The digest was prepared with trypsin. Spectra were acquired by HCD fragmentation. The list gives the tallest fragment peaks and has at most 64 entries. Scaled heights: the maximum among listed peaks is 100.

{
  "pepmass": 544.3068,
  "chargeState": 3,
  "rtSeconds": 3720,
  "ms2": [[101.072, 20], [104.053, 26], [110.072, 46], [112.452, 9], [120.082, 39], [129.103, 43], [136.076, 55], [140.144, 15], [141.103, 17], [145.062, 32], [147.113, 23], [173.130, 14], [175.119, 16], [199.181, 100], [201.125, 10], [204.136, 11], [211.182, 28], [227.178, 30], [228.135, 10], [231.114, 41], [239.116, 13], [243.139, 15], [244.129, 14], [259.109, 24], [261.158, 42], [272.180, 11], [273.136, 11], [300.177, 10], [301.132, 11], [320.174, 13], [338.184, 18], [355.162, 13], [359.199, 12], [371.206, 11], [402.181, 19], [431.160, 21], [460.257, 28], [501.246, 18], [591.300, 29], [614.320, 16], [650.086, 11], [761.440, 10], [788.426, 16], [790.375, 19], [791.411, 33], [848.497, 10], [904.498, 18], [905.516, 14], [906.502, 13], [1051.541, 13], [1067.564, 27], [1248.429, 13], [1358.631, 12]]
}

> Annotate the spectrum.
101.072 (imm. Q) | 104.053 (imm. M) | 110.072 (imm. H) | 129.103 (y1-18) | 136.076 (imm. Y) | 147.113 (y1) | 173.130 (int VT-28) | 199.181 (a2) | 201.125 (int VT) | 227.178 (b2) | 239.116 (int TH) | 244.129 (y2-17) | 261.158 (y2) | 273.136 (int HY-28) | 301.132 (int HY) | 320.174 (int VTH-18) | 338.184 (int VTH) | 371.206 (y3-18) | 402.181 (int THY) | 460.257 (y4) | 501.246 (int VTHY) | 591.300 (y5) | 791.411 (y7) | 904.498 (y8) | 1067.564 (y9)

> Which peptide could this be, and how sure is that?
LLVTHYLSLMAQNK - 0.99

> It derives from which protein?
[Pyruvate dehydrogenase (acetyl-transferring)] kinase 1, mitochondrial (PKP1, P40530), residues 187 to 200.